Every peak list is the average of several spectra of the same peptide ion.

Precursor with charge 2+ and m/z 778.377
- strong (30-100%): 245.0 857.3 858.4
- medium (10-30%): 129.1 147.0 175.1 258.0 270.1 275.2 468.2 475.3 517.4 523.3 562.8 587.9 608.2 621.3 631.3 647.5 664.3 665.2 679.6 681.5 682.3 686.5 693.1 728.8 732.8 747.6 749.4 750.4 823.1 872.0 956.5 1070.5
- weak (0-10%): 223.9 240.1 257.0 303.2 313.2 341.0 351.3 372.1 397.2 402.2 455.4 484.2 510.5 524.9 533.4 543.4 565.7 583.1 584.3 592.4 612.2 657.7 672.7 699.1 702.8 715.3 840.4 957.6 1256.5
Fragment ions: y1+ 175.1, y2+ 303.2, b5-H2O+ 397.2, y3+ 402.2, b6-H2O+ 468.2, y4+ 517.4, b7-NH3+ 583.1, y5+ 631.3, y12++ 664.3, y13++ 693.1, b8+ 699.1, y7-NH3+ 840.4, y7+ 857.3, y7+ isotope 858.4, y8+ 956.5, y8+ isotope 957.6, y9+ 1070.5, y11+ 1256.5
Sequences that fit:
  GNGADANVPENDVKR (confidence 99%)
Modified residues: none | Calculated mass: 1554.7386 Da | Matched intensity: 37% | Order not fixed by the main ion series: G1-N2, D5-A6, P9-E10

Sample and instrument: The sample comes from Zea mays. Fragmentation used: HCD. The fragment scans are low resolution (about ±0.5 m/z).